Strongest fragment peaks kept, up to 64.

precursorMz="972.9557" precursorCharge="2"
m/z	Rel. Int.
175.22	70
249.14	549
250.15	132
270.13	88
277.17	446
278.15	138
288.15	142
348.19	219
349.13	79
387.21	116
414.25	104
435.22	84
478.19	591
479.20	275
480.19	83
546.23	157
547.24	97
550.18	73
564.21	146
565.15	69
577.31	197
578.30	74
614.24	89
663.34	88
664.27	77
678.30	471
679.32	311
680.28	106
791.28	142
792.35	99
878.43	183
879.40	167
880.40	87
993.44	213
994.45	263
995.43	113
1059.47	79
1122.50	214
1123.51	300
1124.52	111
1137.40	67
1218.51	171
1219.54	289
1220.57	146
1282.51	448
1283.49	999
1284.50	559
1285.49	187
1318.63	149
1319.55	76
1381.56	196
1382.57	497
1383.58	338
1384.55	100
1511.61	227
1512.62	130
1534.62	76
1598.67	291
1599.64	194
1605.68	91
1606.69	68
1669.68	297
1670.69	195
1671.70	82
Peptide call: YIASEVC(cam)EDSITVGM(ox)VR (almost certain)
Modifications: carbamidomethylation on C7 and oxidation on M15
Mass error: -0.0 ppm
Explained intensity: 36%
Bond coverage: 14 of 16
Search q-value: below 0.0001
Source protein: DNA (cytosine-5)-methyltransferase 3A (Dnmt3a, O88508)
Protein positions: 656-672
Neutral mass: 1943.897 Da
Order not shown by the fragments: Y1-I2, G14-M15
Peak assignments: 175.22: y1, 249.14: a2, 277.17: b2, 348.19: b3, 435.22: b4, 478.19: y4, 546.23: b5-H2O, 564.21: b5, 565.15: b5 13C, 577.31: y5, 578.30: y5 13C, 663.34: b6, 678.30: y6, 791.28: y7, 878.43: y8, 993.44: y9, 1122.50: y10, 1137.40: b10-NH3, 1282.51: y11, 1381.56: y12, 1671.70: b15

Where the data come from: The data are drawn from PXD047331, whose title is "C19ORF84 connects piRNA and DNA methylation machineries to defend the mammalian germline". Biological source: Mus musculus. Peptides were produced with trypsin as the protease. Run on Orbitrap Fusion Lumos, fragmented with HCD. The fragment scans are low resolution (about ±0.5 m/z).